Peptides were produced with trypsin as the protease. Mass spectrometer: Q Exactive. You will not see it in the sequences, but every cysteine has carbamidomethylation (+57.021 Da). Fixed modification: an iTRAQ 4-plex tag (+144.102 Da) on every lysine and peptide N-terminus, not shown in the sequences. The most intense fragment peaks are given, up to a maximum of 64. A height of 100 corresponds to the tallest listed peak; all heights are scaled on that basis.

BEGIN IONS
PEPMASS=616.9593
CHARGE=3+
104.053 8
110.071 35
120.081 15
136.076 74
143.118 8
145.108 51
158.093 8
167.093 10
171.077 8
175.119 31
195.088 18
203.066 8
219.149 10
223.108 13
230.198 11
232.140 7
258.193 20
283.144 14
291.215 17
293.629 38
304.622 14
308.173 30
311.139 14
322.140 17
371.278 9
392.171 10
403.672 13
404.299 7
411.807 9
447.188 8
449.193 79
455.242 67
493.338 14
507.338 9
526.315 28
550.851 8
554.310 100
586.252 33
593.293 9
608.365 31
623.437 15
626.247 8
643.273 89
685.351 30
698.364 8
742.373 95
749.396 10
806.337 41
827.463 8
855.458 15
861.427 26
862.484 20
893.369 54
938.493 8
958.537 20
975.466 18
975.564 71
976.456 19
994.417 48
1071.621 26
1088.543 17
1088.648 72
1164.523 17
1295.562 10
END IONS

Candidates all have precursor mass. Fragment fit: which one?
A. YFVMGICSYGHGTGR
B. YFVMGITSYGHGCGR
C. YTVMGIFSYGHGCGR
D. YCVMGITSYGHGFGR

YFVMGITSYGHGCGR, candidate B. Matched b and y ions: 11 for A, 21 for B, 13 for C and 3 for D.

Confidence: 99%
Annotated peaks:
104.053 M immonium
110.071 H immonium
120.081 F immonium
136.076 Y immonium
145.108 tag ion
158.093 y1-NH3
167.093 int(GH-CO)
175.119 y1
195.088 int(GH)
232.140 y2
293.629 y5^2
308.173 b1
322.140 y6^2
392.171 y3
403.672 y7^2
447.188 y8^2
449.193 y4
455.242 b2
526.315 a3
554.310 b3
586.252 y5
626.247 y6-NH3
643.273 y6
685.351 b4
742.373 b5
806.337 y7
827.463 a6
855.458 b6
893.369 y8
938.493 b7-H2O
994.417 y9
1164.523 y11
1295.562 y12